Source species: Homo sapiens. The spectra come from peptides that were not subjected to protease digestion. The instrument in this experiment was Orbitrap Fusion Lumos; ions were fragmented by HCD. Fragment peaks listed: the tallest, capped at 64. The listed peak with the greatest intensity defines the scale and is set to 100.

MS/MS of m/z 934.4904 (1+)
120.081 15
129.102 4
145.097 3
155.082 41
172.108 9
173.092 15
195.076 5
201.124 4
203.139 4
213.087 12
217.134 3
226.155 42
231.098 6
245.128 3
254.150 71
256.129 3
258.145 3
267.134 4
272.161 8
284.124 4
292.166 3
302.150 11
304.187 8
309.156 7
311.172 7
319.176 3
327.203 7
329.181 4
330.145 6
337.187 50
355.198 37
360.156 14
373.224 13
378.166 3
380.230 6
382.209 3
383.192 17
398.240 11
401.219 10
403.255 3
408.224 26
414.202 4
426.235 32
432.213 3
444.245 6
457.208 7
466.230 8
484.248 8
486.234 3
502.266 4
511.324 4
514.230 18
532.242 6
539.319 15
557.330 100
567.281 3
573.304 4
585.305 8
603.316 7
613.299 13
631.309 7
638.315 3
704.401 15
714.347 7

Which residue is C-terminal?
Leucine or isoleucine, written L/I.

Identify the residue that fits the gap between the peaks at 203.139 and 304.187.
Measured gap 101.048 versus residue mass 101.048: a match to threonine (T).

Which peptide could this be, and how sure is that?
1. ETFPGVTAL: firm, 99%

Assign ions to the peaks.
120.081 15 immonium F
129.102 4 n/a
145.097 3 n/a
155.082 41 n/a
172.108 9 n/a
173.092 15 n/a
195.076 5 n/a
201.124 4 n/a
203.139 4 y2
213.087 12 n/a
217.134 3 n/a
226.155 42 n/a
231.098 6 b2
245.128 3 n/a
254.150 71 internal PGV
256.129 3 n/a
258.145 3 internal GVT
267.134 4 n/a
272.161 8 internal VTA
284.124 4 n/a
292.166 3 n/a
302.150 11 internal FPG
304.187 8 y3
309.156 7 n/a
311.172 7 n/a
319.176 3 n/a
327.203 7 n/a
329.181 4 internal GVTA
330.145 6 n/a
337.187 50 n/a
355.198 37 internal PGVT
360.156 14 n/a
373.224 13 n/a
378.166 3 b3
380.230 6 n/a
382.209 3 n/a
383.192 17 n/a
398.240 11 n/a
401.219 10 internal FPGV
403.255 3 y4
408.224 26 n/a
414.202 4 n/a
426.235 32 internal PGVTA
432.213 3 n/a
444.245 6 n/a
457.208 7 b4-H2O
466.230 8 n/a
484.248 8 n/a
486.234 3 n/a
502.266 4 n/a
511.324 4 n/a
514.230 18 b5-H2O
532.242 6 b5
539.319 15 y6-H2O
557.330 100 y6
567.281 3 n/a
573.304 4 n/a
585.305 8 n/a
603.316 7 a6
613.299 13 b6-H2O
631.309 7 b6
638.315 3 n/a
704.401 15 y7
714.347 7 b7-H2O

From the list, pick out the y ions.
y2, y3, y4, y6 and y7.